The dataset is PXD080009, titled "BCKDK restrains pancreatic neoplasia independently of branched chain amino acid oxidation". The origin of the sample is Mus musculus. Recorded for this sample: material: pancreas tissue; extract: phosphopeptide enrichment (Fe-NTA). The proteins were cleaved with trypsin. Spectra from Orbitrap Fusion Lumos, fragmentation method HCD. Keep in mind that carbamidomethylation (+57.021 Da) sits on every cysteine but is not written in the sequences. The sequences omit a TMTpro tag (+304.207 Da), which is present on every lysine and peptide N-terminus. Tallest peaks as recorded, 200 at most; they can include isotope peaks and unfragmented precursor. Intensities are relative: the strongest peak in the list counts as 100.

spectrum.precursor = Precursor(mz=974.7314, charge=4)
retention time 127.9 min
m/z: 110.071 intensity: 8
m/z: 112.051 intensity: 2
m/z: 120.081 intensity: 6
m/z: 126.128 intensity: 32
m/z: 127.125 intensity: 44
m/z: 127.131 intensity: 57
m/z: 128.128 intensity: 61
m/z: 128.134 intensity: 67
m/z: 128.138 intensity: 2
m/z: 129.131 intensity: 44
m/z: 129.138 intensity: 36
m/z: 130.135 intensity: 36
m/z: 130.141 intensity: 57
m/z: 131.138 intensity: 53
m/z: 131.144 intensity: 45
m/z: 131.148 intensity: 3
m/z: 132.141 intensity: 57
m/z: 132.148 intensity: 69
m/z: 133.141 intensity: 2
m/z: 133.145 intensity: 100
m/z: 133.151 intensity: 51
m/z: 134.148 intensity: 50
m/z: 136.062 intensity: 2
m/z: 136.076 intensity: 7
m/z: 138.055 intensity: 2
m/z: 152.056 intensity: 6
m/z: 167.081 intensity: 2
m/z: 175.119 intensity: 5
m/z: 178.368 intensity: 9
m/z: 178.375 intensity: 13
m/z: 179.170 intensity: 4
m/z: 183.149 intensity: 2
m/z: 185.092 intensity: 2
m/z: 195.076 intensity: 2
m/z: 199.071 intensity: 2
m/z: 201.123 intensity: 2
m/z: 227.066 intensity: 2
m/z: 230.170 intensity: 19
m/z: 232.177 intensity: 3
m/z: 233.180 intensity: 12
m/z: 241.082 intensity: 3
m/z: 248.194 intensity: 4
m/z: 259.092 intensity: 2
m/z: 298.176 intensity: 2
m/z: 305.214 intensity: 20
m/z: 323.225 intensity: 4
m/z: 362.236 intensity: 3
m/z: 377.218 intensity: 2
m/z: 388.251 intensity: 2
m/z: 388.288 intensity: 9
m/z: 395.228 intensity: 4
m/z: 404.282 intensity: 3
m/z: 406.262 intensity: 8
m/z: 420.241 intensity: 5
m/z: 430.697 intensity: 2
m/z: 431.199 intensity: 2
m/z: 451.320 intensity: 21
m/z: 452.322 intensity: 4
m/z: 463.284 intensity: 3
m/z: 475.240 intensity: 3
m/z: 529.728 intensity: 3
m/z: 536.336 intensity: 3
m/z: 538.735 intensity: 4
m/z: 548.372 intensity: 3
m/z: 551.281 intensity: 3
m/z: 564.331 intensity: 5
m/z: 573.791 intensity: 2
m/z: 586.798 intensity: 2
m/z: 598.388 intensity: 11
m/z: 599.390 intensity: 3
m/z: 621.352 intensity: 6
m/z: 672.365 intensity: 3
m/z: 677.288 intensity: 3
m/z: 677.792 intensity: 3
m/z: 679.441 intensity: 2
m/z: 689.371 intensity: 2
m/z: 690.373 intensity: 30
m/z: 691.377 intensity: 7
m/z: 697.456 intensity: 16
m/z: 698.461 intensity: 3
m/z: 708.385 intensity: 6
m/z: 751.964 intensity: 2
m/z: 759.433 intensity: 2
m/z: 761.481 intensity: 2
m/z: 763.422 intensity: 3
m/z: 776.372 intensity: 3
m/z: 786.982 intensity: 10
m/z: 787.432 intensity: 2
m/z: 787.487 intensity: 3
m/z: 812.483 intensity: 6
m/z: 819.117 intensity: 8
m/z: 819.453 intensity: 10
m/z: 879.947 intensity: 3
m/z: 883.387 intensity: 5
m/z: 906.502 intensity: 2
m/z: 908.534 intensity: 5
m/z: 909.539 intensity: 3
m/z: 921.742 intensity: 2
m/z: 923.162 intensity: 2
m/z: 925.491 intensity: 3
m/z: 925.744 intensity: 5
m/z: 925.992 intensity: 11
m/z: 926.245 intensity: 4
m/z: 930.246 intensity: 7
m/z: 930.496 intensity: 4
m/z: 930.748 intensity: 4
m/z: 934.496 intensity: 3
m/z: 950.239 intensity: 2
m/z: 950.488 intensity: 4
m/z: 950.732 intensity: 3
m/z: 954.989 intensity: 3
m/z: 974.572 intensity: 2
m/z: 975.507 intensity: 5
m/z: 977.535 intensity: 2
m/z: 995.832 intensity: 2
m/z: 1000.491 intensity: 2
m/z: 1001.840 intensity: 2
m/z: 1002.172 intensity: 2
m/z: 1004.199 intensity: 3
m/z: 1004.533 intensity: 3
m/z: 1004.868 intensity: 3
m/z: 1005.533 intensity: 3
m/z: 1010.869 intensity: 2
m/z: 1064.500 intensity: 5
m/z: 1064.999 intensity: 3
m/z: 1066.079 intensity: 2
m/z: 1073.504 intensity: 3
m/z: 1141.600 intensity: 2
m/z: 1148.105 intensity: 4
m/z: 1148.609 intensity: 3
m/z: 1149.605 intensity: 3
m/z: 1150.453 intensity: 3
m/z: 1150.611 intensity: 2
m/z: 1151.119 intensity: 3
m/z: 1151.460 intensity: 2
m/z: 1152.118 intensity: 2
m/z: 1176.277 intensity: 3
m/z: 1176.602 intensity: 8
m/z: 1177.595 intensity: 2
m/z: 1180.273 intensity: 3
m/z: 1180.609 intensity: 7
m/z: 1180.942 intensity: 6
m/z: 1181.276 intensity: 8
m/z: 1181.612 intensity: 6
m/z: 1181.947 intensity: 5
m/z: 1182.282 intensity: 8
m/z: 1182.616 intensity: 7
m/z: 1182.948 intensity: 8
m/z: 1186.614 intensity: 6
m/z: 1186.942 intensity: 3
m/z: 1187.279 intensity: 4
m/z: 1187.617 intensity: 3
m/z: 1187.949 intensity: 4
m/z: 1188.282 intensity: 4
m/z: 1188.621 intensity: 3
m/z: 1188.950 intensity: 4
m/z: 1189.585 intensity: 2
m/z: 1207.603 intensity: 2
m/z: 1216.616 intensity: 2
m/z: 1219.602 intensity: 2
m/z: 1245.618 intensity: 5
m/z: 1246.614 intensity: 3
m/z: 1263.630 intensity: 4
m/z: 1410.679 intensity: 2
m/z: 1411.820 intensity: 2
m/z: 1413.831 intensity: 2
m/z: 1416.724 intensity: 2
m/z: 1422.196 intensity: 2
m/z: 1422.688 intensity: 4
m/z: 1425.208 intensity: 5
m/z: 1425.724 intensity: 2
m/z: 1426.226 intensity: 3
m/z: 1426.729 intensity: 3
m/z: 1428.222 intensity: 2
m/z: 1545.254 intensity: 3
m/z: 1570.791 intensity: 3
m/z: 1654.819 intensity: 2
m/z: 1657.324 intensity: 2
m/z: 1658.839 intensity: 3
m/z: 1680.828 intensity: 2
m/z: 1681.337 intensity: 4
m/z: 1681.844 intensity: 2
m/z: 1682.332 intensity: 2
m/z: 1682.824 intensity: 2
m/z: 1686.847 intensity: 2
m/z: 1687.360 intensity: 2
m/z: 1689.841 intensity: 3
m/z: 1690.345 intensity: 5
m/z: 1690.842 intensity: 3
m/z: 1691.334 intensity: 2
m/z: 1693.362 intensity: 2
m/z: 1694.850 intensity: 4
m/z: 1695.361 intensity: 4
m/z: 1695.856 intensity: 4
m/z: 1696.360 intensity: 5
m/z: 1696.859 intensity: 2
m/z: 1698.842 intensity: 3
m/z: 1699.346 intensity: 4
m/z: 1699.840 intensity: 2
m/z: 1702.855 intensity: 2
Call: TGTGS[+79.9663]PFAGNS[+79.9663]PAREGEQDAGSLKDVFK, probability 0.95
Mods: phosphorylation on S5 and phosphorylation on S11
Elemental formula: C144[13C]21H264N38[15N]6O59P2
Monoisotopic mass: 3894.9012 Da
Share of listed intensity explained: 67%
Cleavages seen: 13 of 27
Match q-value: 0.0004
Species: Mus musculus
Precursor neutral mass: 3894.896 Da
Assigned peaks:
* 133.145 = reporter ion
* 132.148 = reporter ion
* 128.134 = reporter ion
* 128.128 = reporter ion
* 127.131 = reporter ion
* 130.141 = reporter ion
* 132.141 = reporter ion
* 131.138 = reporter ion
* 133.151 = reporter ion
* 134.148 = reporter ion
* 131.144 = reporter ion
* 127.125 = reporter ion
* 129.131 = reporter ion
* 130.135 = reporter ion
* 129.138 = reporter ion
* 126.128 = reporter ion
* 690.373 = b5-H3PO4
* 451.320 = y1
* 305.214 = cleaved tag
* 697.456 = y3
* 598.388 = y2
* 786.982 = y9++
* 819.453 = y17+++ isotope
* 1176.602 = b10-H3PO4
* 406.262 = b1
* 819.117 = y17+++
* 691.377 = b5-H3PO4 isotope
* 812.483 = y4
* 120.081 = Imm-F
* 621.352 = b4
* 908.534 = y11++
* 883.387 = b14++
* 564.331 = b3
* 950.488 = parent-H3PO4++++ isotope
* 452.322 = y1 isotope
* 698.461 = y3 isotope
* 787.487 = y9++ isotope
* 1005.533 = b8-H3PO4
* 950.732 = parent-H3PO4++++ 2nd isotope
* 463.284 = b2
* 536.336 = a3
* 934.496 = b7-H3PO4
* 599.390 = y2 isotope
* 131.148 = reporter ion
* 128.138 = reporter ion
* 950.239 = parent-H3PO4++++
* 679.441 = y6++
* 1066.079 = y14++
* 787.432 = b6-H3PO4
* 1177.595 = b10-H3PO4 isotope
* 133.141 = reporter ion